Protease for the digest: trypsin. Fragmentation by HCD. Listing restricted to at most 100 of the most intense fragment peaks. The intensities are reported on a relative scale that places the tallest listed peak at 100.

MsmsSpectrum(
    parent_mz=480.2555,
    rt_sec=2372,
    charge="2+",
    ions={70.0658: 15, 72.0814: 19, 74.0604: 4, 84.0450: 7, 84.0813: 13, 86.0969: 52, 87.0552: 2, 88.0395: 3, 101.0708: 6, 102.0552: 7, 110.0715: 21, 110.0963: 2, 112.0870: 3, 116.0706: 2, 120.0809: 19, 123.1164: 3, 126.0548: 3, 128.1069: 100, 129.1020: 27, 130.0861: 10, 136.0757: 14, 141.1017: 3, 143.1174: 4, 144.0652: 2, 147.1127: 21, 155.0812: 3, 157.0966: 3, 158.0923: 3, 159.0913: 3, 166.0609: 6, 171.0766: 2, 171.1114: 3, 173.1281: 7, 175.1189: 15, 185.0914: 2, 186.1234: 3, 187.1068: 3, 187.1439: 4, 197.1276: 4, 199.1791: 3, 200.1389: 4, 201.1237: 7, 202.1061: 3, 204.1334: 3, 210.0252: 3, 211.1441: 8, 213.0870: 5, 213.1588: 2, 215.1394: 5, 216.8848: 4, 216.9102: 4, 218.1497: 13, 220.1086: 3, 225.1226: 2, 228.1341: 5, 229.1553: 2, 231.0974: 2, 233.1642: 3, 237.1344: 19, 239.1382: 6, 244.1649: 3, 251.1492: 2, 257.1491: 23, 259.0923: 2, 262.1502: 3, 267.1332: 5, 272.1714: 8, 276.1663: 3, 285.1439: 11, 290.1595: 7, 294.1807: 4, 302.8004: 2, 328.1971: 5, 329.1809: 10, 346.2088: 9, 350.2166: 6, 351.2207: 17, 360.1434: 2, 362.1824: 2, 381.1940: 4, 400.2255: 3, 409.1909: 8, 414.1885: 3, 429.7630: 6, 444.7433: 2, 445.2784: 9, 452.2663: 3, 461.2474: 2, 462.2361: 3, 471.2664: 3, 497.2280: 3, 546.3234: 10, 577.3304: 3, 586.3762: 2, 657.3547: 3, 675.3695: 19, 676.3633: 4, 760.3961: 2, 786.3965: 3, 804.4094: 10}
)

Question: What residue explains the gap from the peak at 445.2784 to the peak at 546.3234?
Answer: Here the gap is 101.0450, a match for threonine (T) with its residue mass of 101.0477.

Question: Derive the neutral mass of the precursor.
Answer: It is 958.496 Da, since (m/z − 1.00728) × 2 gives that value.

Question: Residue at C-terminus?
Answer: The residue is lysine (K).

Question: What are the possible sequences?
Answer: (ac)-LEETVQAK
Estimated probability: 0.90
Close rivals: -

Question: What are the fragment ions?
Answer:
- y1, 147.1127
- y2, 218.1497
- y3, 346.2088
- y4, 445.2784
- y5, 546.3234
- y6, 675.3695
- y7, 804.4094
- b2, 285.1439
- b3, 414.1885
- y1-H2O, 129.1020
- y1-NH3, 130.0861
- y2-H2O, 200.1389
- y2-NH3, 201.1237
- y3-H2O, 328.1971
- y3-NH3, 329.1809
- y6-H2O, 657.3547
- y7-H2O, 786.3965
- b2-H2O, 267.1332
- b4-H2O, 497.2280
- a1, 128.1069
- a2, 257.1491
- int(ET-H2O), 213.0870
- int(VQ), 228.1341
- int(ET), 231.0974
- int(EE), 259.0923
- imm(V), 72.0814
- imm(T), 74.0604
- imm(E-H2O), 84.0450
- imm(K-NH3), 84.0813
- imm(L/I), 86.0969
- imm(Q), 101.0708
- imm(E), 102.0552

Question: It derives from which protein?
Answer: Coronin-1A (Coro1a, O89053), residues 454 to 461.

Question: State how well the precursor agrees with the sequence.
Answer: Calculated m/z 480.2558 implies an error of -0.7 ppm.